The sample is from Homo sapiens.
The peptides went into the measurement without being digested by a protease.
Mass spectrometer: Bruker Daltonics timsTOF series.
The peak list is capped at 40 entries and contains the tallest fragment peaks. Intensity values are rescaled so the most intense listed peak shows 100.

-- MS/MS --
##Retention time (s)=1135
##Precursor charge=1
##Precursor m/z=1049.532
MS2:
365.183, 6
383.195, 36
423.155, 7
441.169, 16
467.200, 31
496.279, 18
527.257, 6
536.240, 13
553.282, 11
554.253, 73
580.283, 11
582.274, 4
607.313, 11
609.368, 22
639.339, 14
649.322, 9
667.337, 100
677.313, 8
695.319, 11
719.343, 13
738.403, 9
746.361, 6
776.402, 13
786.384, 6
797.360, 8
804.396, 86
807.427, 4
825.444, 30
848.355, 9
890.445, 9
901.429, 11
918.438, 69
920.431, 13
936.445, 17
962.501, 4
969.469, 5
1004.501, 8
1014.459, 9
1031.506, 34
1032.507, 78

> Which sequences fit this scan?
SHSELIHNL (confidence 0.99)

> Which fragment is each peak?
b4-H2O 423.155, b4 441.169, y4 496.279, b5-H2O 536.240, b5 554.253, y5 609.368, a6 639.339, b6-H2O 649.322, b6 667.337, y6 738.403, a7 776.402, b7-H2O 786.384, b7 804.396, y7-H2O 807.427, y7 825.444, a8 890.445, b8 918.438, y8 962.501, p-NH3 1032.507

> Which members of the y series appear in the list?
y4, y5, y6, y7 and y8.

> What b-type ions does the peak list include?
b4, b5, b6, b7 and b8.